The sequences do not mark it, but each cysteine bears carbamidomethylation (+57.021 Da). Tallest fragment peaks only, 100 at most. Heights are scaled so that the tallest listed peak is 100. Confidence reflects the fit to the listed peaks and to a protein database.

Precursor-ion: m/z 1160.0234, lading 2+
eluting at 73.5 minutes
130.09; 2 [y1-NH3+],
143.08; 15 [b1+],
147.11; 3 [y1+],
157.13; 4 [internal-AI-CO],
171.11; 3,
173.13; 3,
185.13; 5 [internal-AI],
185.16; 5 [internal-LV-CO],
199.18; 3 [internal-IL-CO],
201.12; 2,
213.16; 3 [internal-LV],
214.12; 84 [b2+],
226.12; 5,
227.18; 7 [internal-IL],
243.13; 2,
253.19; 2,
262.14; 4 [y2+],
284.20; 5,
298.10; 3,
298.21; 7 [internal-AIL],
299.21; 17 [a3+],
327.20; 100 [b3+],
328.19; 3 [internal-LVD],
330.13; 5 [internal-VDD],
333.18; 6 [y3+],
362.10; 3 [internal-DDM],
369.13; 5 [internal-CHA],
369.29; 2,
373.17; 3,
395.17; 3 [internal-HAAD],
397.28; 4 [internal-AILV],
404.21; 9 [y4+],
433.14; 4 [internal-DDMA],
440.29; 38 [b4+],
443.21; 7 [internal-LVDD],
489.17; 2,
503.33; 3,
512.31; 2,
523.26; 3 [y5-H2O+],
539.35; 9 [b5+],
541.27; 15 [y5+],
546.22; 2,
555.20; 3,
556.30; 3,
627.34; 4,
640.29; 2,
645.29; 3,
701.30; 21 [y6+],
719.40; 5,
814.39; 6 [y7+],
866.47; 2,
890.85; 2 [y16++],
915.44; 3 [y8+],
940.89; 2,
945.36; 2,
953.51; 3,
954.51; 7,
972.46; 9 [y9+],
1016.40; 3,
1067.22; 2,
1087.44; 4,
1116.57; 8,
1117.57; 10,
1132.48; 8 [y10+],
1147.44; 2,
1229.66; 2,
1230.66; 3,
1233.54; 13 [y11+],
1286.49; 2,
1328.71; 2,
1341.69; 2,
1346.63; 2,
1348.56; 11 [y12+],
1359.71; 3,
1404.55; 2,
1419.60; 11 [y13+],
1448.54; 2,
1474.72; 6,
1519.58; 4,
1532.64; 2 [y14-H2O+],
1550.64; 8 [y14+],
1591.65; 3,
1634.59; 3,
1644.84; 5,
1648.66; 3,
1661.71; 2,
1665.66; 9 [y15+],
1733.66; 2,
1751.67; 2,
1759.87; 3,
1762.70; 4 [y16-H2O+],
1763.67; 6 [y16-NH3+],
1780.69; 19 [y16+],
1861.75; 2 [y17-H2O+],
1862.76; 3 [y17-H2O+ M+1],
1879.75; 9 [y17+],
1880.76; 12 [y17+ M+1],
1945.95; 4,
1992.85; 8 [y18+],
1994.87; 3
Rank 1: [Carbamyl]-VAILVDDMADTCGTICHAADK, probability 99%
PTMs: carbamylation on the N-terminus; Molecular formula: C94H155N27O35S3; Monoisotopic mass: 2318.0341 Da; Error: -0.8 ppm; Intensity explained: 77%; Neutral mass: 2318.032 Da

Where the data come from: Source organism: Homo sapiens. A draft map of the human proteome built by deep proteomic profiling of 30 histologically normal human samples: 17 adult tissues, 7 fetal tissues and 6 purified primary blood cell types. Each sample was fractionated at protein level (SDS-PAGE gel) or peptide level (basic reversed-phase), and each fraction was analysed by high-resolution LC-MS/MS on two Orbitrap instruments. Recorded for this sample: clinical group: histologically normal; time: adult; material: monocytes; extract: basic reversed-phase peptide fractionation; method: basic reversed-phase fractionation, LTQ Orbitrap Elite; fraction: 07. Protein digestion was performed with trypsin. Fragmentation used: HCD.